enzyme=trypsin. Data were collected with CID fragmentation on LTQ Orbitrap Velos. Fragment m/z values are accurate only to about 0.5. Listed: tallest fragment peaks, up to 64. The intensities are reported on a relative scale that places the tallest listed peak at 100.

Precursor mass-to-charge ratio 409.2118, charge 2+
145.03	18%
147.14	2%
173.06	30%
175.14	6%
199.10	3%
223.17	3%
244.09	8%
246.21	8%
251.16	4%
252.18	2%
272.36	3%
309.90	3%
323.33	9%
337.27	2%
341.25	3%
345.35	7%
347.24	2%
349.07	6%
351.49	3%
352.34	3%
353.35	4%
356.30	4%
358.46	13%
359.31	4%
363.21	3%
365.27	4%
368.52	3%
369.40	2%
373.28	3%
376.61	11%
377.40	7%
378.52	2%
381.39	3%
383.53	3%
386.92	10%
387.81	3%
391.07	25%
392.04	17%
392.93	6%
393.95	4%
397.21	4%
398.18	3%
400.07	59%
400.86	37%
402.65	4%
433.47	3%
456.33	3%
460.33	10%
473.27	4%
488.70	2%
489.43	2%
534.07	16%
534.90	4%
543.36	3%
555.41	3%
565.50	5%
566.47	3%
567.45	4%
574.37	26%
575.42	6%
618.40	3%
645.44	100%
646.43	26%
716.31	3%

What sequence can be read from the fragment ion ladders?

Neutral precursor mass: 816.409 Da, from m/z 409.2118 at charge 2+.

y-ion ladder, read starting at the C-terminus, from H2O plus a proton (19.018):
y1 175.14: +156.12 = R
y2 246.21: +71.07 = A
y3 345.35: +99.14 = V
y4 460.33: +114.98 = D
y5 574.37: +114.04 = N
y6 645.44: +71.07 = A
Gap between the last y ion and the whole peptide (MH+): 171.98 = a mass that would fit A + T, or D + G

b ions in order from the N-terminus, measured from a proton (1.007):
b2 173.06: +172.05 = a mass that would fit A + T, or D + G
b(n) 473.27: +300.21 = a mass that would fit H + Y, or N + W
Going from the last b ion to the whole peptide (MH+ minus water): 326.14 = possibly Y + Y

That gives [172.05]ANDVAR; these steps do not settle the rest.

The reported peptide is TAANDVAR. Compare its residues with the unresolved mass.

Gap 172.05 -> TA (172.085)
The whole peptide comes to 816.409 Da, against 816.409 measured.

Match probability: 0.99
Fragment annotation:
145.03,a2
173.06,b2
175.14,y1
246.21,y2
323.33,y6++
341.25,b4-NH3
345.35,y3
400.07,precursor-H2O++
456.33,b5-NH3
460.33,y4
473.27,b5
574.37,y5
575.42,y5 isotope
645.44,y6
646.43,y6 isotope